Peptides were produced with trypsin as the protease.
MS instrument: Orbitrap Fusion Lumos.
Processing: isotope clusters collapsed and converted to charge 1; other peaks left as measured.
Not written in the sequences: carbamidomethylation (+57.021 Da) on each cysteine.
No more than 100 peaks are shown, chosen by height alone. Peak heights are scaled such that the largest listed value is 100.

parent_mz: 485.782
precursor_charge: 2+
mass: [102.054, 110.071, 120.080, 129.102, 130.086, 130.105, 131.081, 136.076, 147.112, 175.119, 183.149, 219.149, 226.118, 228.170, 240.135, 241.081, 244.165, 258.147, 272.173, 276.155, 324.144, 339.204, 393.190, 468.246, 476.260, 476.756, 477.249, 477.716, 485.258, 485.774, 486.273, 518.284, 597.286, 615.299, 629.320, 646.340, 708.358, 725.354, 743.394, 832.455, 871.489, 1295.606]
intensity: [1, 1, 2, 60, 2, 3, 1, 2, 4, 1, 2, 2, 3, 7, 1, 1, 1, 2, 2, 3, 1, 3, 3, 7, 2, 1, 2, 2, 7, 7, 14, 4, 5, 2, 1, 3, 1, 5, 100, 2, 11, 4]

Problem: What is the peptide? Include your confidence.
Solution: VKSEPVSPK, 0.90

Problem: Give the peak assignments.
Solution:
- immonium E, 102.05
- y1-H2O, 129.10
- y1-NH3, 130.09
- y1-H2O iso1, 130.11
- y1, 147.11
- b2, 228.17
- y2, 244.17
- y7, 743.39
- y8, 871.49

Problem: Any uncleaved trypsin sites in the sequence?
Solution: The enzyme failed to cut after K2, giving a count of 1.